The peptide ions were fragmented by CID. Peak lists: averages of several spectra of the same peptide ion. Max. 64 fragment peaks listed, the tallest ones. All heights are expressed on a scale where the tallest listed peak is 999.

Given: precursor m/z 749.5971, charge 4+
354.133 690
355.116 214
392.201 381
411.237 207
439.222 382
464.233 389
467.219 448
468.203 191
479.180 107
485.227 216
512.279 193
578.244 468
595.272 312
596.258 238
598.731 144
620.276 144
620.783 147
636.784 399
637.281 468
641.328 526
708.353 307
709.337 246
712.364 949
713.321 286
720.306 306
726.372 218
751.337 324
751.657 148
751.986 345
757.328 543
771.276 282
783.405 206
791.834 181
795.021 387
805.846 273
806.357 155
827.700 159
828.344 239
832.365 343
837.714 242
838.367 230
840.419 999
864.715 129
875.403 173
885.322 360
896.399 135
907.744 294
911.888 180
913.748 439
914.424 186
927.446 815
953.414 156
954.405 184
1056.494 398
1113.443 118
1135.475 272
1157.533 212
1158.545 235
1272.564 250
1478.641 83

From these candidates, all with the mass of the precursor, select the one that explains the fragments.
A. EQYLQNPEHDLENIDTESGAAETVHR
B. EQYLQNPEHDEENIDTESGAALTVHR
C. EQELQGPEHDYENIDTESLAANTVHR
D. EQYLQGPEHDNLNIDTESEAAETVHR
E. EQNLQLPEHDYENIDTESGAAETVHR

Choose E, EQNLQLPEHDYENIDTESGAAETVHR.

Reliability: very high
Peak labels:
840.419  y8
712.364  y6
927.446  y9
354.133  b3-H2O
757.328  y20+++
641.328  y5
637.281  y12++ isotope
467.219  b4-H2O
636.784  y12++
1056.494  y10
464.233  y9++
795.021  y21+++
392.201  y7++
595.272  b5-H2O
708.353  b6-H2O
771.276  PEHDYE internal
805.846  b13++
1135.475  y20++
1272.564  y12
709.337  b6-NH3
837.714  y22+++
596.258  b5-NH3
1158.545  y11 isotope
726.372  b6
485.227  b4
355.116  b3-NH3
1157.533  y11
411.237  y3
783.405  y7
512.279  y4
468.203  b4-NH3
875.403  y23+++
806.357  y15-NH3++
896.399  y16++
479.180  PEHD internal
1478.641  b12-H2O